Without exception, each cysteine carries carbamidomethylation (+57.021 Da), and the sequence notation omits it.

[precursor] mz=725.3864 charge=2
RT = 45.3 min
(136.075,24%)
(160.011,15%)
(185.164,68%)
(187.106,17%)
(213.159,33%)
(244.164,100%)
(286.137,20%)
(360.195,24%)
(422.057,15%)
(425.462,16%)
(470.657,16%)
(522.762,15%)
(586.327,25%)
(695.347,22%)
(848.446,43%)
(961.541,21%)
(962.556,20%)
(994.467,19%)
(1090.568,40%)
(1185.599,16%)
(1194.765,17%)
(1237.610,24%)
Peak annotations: 136.08 = Imm-Y; 185.16 = a2; 213.16 = b2; 244.16 = y2; 360.20 = b3; 848.45 = y7; 961.54 = y8; 1090.57 = y9; 1237.61 = y10
Sequence: IVM(+15.99)ELYNDIVPK (confidence 99%)
PTMs: oxidation on M3; Chemical formula: C66H108N14O20S; Calculated mass: 1448.7585 Da; Mass error: -0.2 ppm; Explained intensity: 62%; Cleavages seen: 5 of 11

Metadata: This sample is of Caenorhabditis elegans origin. The sample: material: embryos; treatment: heat stress (26 °C); extract: GFP-Trap immunoprecipitation. Digest: trypsin. MS/MS on Orbitrap Exploris 480, fragmentation by HCD.